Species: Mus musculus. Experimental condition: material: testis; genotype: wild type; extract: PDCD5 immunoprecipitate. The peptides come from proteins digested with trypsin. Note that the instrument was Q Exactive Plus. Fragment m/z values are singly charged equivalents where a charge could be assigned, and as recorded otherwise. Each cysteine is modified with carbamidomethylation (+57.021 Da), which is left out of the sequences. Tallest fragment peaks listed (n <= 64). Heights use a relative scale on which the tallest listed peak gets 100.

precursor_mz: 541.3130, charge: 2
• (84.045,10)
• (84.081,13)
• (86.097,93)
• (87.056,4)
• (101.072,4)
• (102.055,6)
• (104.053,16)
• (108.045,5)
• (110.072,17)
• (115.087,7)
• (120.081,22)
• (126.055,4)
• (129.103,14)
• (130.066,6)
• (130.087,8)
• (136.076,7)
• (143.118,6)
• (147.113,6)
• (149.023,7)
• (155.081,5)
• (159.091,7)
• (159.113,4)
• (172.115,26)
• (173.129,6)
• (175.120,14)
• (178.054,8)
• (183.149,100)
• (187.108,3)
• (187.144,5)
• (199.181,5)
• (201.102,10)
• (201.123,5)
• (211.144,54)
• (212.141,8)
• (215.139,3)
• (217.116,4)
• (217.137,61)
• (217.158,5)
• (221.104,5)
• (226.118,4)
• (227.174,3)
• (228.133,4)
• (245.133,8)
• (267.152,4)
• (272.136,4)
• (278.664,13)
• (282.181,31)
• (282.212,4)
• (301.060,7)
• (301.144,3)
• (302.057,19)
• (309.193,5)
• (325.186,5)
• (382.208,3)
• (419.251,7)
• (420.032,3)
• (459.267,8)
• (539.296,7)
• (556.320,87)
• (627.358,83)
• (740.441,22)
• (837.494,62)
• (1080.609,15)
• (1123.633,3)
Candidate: MIPIAPGINR
Estimated confidence: 0.99
Other candidates: none
Mods: none
Chemical formula: C48H84N14O12S
Share of listed intensity explained: 69%
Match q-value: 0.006
Observed mass: 1080.611 Da
Order taken from the database: M1-I2, G7-N9
Ion assignments: 86.097 -> imm(L/I), 87.056 -> imm(N), 104.053 -> imm(M), 155.081 -> int(PG), 175.120 -> y1, 183.149 -> int(IP-CO), 211.144 -> int(IP), 217.137 -> a2, 226.118 -> int(APG), 228.133 -> int(IN), 245.133 -> b2, 272.136 -> y2-NH3, 278.664 -> y5^2, 282.181 -> int(PIA), 382.208 -> int(PGIN), 419.251 -> y8^2, 459.267 -> y4, 539.296 -> y5-NH3, 556.320 -> y5, 627.358 -> y6, 740.441 -> y7, 837.494 -> y8